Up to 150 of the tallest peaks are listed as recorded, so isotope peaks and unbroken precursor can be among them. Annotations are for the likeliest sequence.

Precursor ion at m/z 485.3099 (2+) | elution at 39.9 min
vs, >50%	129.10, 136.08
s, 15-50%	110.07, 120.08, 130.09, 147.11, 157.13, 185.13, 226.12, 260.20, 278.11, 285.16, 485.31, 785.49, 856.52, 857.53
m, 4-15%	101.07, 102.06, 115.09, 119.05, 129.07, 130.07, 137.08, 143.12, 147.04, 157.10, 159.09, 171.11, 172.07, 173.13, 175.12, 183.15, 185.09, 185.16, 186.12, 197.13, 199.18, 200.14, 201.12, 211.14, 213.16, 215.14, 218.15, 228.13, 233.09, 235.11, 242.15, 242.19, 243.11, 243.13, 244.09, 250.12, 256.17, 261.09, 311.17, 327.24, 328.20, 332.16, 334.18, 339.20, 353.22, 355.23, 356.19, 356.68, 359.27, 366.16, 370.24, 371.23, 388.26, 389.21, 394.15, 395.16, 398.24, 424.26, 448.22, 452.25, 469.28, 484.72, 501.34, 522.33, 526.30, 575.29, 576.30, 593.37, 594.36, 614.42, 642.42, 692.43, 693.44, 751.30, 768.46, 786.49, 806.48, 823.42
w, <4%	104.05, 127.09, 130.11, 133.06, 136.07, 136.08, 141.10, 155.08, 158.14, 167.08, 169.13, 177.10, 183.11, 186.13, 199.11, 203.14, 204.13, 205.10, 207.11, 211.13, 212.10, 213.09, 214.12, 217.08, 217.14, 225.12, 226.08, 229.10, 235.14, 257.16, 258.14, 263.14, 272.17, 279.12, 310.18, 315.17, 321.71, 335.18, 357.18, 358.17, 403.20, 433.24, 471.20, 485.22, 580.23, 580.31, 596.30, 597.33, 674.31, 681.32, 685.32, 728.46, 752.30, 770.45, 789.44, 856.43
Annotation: 147.11 = y1; 260.20 = y2; 388.26 = y3; 501.34 = y4; 614.42 = y5; 728.46 = y6; 785.49 = y7; 856.52 = y8; 185.13 = b2; 242.15 = b3; 356.19 = b4; 469.28 = b5; 129.10 = y1-18; 130.09 = y1-17; 242.19 = y2-18; 370.24 = y3-18; 371.23 = y3-17; 768.46 = y7-17; 452.25 = b5-17; 806.48 = b8-17; 157.13 = a2; 328.20 = a4; 485.31 = parent^2+; 243.11 = AGN internal; 285.16 = GNL internal; 355.23 = LIQ internal; 398.24 = GNLI internal; 101.07 = immonium Q; 130.11 = y1-18 isotope; 158.14 = a2 isotope; 186.13 = b2 isotope; 786.49 = y7 isotope; 857.53 = y8 isotope
ID: IAGNLIQIK
How sure: firm, 99%
Lower-ranked matches: none in contention
Modifications: none
Molecular formula: C44H80N12O12
Monoisotopic mass: 968.6019 Da
Mass error: +3.5 ppm
Share of listed intensity explained: 40%
Backbone bonds with an ion: 8 of 8
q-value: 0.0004
Protein match: Uncharacterized protein LOC116295612 (LOC116295612, A0A6P8I3E8)
Residues: 72-80
Observed mass: 968.605 Da
Specificity: one end was not made by the enzyme
Order not shown by the fragments: none

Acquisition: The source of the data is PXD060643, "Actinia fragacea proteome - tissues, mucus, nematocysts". The sample is from Actinia fragacea. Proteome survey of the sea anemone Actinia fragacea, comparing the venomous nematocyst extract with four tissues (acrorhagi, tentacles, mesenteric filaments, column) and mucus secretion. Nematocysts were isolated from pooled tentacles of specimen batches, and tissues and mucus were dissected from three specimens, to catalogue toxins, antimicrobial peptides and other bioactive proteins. The protease used was trypsin. Mass spectrometer: Q Exactive HF. Fragmentation method: HCD.